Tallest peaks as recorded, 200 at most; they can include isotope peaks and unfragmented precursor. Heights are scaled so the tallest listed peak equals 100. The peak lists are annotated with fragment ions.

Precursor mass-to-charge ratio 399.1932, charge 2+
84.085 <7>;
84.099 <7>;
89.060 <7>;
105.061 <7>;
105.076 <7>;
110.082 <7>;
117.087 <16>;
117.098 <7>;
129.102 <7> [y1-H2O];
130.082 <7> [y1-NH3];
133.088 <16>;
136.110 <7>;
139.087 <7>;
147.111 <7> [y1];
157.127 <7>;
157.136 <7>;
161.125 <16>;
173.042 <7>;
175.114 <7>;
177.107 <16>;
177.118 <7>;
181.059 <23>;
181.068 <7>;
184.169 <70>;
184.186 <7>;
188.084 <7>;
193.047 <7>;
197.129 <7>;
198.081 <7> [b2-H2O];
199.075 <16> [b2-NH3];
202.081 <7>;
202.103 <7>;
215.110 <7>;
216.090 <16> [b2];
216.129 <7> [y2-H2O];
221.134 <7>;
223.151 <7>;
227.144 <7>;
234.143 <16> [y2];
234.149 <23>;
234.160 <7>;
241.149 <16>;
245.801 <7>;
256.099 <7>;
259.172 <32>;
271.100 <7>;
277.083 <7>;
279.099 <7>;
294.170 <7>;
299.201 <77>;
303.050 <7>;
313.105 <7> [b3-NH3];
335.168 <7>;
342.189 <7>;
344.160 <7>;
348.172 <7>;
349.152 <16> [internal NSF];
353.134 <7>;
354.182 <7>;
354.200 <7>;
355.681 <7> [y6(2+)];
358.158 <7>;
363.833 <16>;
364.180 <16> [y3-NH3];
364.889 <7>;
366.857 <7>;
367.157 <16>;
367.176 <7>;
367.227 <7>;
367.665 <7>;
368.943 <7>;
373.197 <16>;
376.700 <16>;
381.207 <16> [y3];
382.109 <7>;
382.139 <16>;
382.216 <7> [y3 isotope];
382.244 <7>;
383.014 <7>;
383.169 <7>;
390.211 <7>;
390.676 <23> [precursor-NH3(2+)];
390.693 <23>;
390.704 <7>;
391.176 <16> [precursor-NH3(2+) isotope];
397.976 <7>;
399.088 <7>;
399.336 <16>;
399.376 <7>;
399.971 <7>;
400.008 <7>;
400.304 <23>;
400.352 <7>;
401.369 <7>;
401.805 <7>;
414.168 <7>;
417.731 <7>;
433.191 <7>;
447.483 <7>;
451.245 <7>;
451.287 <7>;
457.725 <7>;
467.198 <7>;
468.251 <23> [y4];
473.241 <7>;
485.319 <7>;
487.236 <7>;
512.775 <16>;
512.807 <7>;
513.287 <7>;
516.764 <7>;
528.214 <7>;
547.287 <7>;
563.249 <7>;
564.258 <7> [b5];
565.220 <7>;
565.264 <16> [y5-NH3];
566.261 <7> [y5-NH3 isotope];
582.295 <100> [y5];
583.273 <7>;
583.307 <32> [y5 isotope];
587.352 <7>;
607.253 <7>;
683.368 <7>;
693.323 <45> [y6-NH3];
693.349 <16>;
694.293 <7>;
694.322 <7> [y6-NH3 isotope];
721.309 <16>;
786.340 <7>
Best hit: SQNSFSK (confidence 99%)
Modifications: none
Formula: C33H52N10O13
Error: +0.4 ppm
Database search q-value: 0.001
Source protein: UPF0323 lipoprotein HP_0232 (HP_0232, O25018)
Organism: Helicobacter pylori
Stretches of unproven order: none

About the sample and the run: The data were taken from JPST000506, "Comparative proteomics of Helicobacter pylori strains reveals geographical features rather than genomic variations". Sample conditions: organism: Helicobacter pylori. The digesting enzyme was trypsin.